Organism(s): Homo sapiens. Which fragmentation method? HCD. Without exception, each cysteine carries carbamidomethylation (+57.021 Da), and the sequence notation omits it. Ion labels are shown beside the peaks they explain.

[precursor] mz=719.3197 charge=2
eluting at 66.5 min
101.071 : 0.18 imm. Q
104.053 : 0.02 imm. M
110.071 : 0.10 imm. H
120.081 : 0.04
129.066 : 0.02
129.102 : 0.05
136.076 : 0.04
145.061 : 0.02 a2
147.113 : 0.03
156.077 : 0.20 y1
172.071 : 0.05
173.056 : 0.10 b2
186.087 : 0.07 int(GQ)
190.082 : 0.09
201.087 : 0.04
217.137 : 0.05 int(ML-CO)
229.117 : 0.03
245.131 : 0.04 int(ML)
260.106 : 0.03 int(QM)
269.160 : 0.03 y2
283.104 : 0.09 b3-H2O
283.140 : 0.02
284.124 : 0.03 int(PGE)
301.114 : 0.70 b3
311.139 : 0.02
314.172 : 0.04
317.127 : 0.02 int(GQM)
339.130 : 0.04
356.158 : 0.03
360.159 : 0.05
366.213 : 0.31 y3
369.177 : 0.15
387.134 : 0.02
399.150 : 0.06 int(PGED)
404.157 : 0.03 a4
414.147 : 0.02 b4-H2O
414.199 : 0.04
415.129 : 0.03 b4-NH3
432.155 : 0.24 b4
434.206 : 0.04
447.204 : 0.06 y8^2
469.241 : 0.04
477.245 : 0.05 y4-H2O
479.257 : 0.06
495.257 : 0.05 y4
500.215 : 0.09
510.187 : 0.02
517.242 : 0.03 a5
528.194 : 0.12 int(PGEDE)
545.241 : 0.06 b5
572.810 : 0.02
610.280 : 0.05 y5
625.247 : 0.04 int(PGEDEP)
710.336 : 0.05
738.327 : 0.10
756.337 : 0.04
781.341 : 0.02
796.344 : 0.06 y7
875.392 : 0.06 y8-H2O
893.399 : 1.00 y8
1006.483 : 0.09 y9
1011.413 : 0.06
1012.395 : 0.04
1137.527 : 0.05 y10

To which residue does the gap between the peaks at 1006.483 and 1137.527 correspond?
The two peaks differ by 131.044; this matches methionine (M), residue mass 131.040.

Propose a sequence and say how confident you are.
DGQMLPGEDEPLH (almost certain, 99%)

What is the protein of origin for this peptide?
Splicing factor 1 (SF1, Q15637), residues 192 to 204.

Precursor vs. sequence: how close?
The calculated m/z is 719.3194, so the error is +0.5 ppm.

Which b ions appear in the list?
b2, b3, b4 and b5.